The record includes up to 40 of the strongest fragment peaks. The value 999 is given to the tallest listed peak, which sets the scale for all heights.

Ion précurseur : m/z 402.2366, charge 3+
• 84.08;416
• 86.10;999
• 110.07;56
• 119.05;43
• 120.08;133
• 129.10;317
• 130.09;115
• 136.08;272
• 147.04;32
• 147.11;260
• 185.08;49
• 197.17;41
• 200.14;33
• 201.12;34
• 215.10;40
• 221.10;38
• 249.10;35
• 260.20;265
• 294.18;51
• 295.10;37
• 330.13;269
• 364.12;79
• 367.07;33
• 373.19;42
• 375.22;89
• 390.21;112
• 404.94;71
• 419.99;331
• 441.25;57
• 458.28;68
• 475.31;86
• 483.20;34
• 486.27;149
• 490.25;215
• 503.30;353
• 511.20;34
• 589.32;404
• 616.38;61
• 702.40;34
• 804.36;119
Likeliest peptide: KFNLLVDDLK, 0.99
Modifications: none; Chemical formula: C56H93N13O16; Calculated monoisotopic mass: 1203.6863 Da; Intensity explained: 71%; Precursor neutral mass: 1203.688 Da; Order not fixed by the main ion series: K1-N3
Assigned peaks: 84.08 (immonium K-NH3), 86.10 (immonium L/I), 120.08 (immonium F), 129.10 (y1-H2O), 130.09 (y1-NH3), 147.11 (y1), 215.10 (int(VD)), 260.20 (y2), 330.13 (int(VDD)), 373.19 (b3-NH3), 390.21 (b3), 486.27 (b4-NH3), 490.25 (y4), 503.30 (b4), 589.32 (y5), 616.38 (b5), 702.40 (y6)

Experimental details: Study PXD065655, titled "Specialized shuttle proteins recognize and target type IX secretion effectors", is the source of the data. Derived from Flavobacterium johnsoniae. Sample details: strain: CJ1827 (streptomycin-resistant derivative of ATCC 17061); material: cell lysate; medium: Casitone Yeast Extract (CYE); extract: anti-GFP co-immunoprecipitation after DSSO cross-linking. Enzyme used for proteolysis: trypsin. Data were collected on Q Exactive Plus. Fragment peaks have been charge-reduced to 1+ wherever their charge could be determined.